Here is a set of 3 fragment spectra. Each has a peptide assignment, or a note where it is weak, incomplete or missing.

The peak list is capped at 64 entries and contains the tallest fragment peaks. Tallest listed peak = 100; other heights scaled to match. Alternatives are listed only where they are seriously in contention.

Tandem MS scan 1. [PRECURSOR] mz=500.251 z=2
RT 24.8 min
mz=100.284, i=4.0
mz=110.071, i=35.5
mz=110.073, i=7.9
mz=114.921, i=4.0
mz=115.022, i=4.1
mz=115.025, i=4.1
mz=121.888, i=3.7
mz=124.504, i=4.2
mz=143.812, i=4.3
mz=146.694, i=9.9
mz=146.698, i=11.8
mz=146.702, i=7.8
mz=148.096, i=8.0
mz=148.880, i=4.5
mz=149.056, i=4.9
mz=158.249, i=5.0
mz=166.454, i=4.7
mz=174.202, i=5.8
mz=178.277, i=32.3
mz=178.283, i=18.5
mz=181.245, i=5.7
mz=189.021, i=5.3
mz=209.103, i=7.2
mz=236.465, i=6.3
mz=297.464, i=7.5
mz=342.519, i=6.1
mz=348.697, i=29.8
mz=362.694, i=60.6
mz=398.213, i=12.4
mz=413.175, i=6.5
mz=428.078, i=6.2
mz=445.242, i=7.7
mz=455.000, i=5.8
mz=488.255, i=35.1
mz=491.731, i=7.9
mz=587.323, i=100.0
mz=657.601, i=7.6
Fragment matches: 413.175 = y4; 488.255 = b2; 587.323 = b3; 362.694 = b4²⁺; 398.213 = b5²⁺; 209.103 = internal HA; 110.071 = Imm-H
Match: [TMT6plex]-EEVHAAD 75%

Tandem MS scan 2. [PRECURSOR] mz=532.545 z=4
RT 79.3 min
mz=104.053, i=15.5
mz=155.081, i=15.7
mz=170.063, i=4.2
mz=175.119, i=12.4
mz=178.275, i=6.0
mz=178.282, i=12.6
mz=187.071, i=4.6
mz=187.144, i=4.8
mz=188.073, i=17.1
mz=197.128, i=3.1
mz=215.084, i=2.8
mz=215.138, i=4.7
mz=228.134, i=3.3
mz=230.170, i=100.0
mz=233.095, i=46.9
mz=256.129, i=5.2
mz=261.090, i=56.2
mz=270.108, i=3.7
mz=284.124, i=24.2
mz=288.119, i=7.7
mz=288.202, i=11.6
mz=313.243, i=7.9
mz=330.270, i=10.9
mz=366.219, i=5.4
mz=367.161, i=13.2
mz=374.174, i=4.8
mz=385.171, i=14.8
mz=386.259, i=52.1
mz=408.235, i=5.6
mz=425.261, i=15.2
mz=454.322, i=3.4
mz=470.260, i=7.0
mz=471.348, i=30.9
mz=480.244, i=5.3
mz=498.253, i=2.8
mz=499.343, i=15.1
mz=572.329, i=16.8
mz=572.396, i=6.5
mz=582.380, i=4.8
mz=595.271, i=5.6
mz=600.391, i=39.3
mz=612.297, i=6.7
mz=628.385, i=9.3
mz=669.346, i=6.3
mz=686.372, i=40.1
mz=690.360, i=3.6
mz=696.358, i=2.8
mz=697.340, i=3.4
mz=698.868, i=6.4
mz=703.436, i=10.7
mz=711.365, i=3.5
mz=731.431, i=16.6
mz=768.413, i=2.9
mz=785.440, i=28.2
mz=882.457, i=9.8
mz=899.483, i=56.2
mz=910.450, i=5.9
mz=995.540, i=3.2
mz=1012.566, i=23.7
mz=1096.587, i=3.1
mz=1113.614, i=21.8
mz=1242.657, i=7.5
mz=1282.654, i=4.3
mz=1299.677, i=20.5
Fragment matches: 175.119 = y1; 288.202 = y2; 425.261 = y3; 572.329 = y4; 686.372 = y5; 785.440 = y6; 899.483 = y7; 1012.566 = y8; 1113.614 = y9; 1242.657 = y10; 1299.677 = y11; 698.868 = y12²⁺; 261.090 = b2; 374.174 = b3; 731.431 = b4; 366.219 = b4²⁺; 408.235 = y3-NH3; 669.346 = y5-NH3; 768.413 = y6-NH3; 882.457 = y7-NH3; 995.540 = y8-NH3; 1096.587 = y9-NH3; 1282.654 = y11-NH3; 690.360 = y12-NH3²⁺; 233.095 = a2; 703.436 = a4; 155.081 = internal PG; 187.071 = internal GE; 187.144 = internal TL-CO; 197.128 = internal TL-H2O; 215.138 = internal TL; 228.134 = internal LN; 270.108 = internal GET-H2O; 284.124 = internal PGE; 288.119 = internal GET; 385.171 = internal PGET; 471.348 = internal LK[TMT6plex]; 498.253 = internal PGETL; 582.380 = internal ELK[TMT6plex]-H2O; 600.391 = internal ELK[TMT6plex]; 612.297 = internal PGETLN; 104.053 = Imm-M; 230.170 = cleaved tag
Match: MELK[TMT6plex]PGETLNVNFHLR 99%
Modified residues: a TMT 6/10/11-plex tag on K4 | From protein: Complement C3 (C3, A0A8C0NYP3) | Residues: 511-526 | Stretches of unproven order: M1-E2

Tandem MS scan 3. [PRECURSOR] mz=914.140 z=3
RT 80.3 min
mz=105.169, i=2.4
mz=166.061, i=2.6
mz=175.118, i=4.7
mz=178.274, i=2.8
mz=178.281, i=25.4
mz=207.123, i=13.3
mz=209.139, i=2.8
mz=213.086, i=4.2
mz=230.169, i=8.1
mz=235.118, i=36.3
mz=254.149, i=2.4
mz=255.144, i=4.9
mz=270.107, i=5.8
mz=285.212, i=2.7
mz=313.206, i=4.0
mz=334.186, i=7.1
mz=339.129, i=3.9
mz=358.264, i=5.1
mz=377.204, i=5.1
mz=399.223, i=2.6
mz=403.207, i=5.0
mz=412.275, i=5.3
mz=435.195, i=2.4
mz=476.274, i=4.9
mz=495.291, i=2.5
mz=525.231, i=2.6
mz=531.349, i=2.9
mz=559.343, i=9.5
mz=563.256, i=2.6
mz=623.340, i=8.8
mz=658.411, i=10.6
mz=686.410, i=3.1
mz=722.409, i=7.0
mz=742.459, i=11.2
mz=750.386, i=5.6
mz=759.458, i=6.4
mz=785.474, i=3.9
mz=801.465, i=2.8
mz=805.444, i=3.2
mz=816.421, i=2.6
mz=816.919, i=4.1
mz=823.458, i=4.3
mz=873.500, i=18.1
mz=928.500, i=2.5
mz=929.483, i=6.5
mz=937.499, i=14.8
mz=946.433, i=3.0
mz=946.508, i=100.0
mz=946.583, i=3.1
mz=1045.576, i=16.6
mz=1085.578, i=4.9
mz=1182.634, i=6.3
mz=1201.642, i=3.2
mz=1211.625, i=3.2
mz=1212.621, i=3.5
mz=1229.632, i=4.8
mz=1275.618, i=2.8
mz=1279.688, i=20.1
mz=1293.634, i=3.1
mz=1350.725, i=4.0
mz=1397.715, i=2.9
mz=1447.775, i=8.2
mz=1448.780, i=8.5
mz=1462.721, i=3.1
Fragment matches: 175.118 = y1; 750.386 = y6; 946.508 = y8; 1045.576 = y9; 1182.634 = y10; 1279.688 = y11; 1350.725 = y12; 1447.775 = y13; 377.204 = b1; 476.274 = b2; 623.340 = b3; 722.409 = b4; 823.458 = b5; 937.499 = b6; 1293.634 = b10; 435.195 = y3-NH3; 563.256 = y4-NH3; 929.483 = y8-NH3; 412.275 = b2-CH4SO; 559.343 = b3-CH4SO; 658.411 = b4-CH4SO; 759.458 = b5-CH4SO; 805.444 = b5-H2O; 873.500 = b6-CH4SO; 1085.578 = b8-CH4SO; 1229.632 = b10-CH4SO; 1275.618 = b10-H2O; 1397.715 = b12-CH4SO; 207.123 = internal PH-CO; 213.086 = internal PD; 235.118 = internal PH; 254.149 = internal PVG; 270.107 = internal PDG; 334.186 = internal PHV; 403.207 = internal PAPH; 495.291 = internal PVGIQ; 525.231 = internal PDGSPA; 230.169 = cleaved tag; 1448.780 = y13 isotope
Match: [TMT6plex]-M[Oxidation]VFVTNPDGSPAPHVPVGIQNYR 99%
Modified residues: a TMT 6/10/11-plex tag on the N-terminus and oxidation on M1 | From protein: Complement C3 (C3, A0A8C0NYP3) | Residues: 422-444 | Termini: one end was not made by the enzyme | Stretches of unproven order: P7-S10, P16-V17, G18-Y22

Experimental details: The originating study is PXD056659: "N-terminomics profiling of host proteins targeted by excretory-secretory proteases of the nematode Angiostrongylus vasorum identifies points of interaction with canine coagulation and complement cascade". Organisms in this study: Canis lupus familiaris and Angiostrongylus vasorum. ProteoMiner enrichment, reduction/alkylation, TMT10plex N-terminal labelling, pooling, trypsin digestion, HPG-ALD polymer negative selection (TAILS), C18 cleanup; nanoLC C18 Orbitrap Fusion Lumos DDA, HCD, positive mode. The proteins were cleaved with trypsin. Instrument: Orbitrap Fusion Lumos; fragmentation: HCD.